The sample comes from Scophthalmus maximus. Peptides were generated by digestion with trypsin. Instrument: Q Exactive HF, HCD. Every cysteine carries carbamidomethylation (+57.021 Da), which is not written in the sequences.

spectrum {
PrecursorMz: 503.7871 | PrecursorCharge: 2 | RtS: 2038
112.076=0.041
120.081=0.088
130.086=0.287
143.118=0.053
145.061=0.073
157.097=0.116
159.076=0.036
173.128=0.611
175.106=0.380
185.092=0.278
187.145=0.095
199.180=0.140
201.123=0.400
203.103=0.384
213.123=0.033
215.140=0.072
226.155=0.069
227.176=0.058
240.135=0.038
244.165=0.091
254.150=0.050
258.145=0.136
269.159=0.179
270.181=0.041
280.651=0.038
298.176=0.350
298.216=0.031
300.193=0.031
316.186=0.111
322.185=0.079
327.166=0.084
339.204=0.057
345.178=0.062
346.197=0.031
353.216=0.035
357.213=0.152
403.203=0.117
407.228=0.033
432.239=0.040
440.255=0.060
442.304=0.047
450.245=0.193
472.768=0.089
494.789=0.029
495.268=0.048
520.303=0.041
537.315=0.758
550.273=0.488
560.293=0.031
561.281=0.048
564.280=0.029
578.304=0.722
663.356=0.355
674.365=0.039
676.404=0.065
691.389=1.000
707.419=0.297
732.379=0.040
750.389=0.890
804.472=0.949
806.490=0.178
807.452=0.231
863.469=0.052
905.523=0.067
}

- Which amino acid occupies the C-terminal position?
  Arginine, symbol R.

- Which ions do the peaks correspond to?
  imm. F: 120.081
a2: 175.106
b2-H2O: 185.092
internal TL-CO: 187.145
internal LL-CO: 199.180
b2: 203.103
internal TL: 215.140
internal LL: 227.176
b3-H2O: 298.176
b3: 316.186
y2: 322.185
y5(2+): 346.197
y3: 450.245
parent-NH3(2+): 495.268
y4-H2O: 560.293
y4-NH3: 561.281
y4: 578.304
y5-NH3: 674.365
y5: 691.389
y6: 804.472
y7: 905.523

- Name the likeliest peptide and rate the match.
  TTLLQQFR
Estimated confidence: very strong, 99%

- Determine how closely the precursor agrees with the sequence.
  The calculated value is m/z 503.7876, and the resulting error is -1.1 ppm.

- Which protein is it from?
  Putative cytochrome P450 2K4-like (SMAX5B_000077, A0A2U9CUV9), residues 443 to 450; number of other genes with the same peptide: 1.

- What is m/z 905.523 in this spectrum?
  Peak at m/z 905.523, assigned y7: the last 7 residues (TLLQQFR), charge 1+.

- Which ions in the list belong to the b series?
  b2 and b3.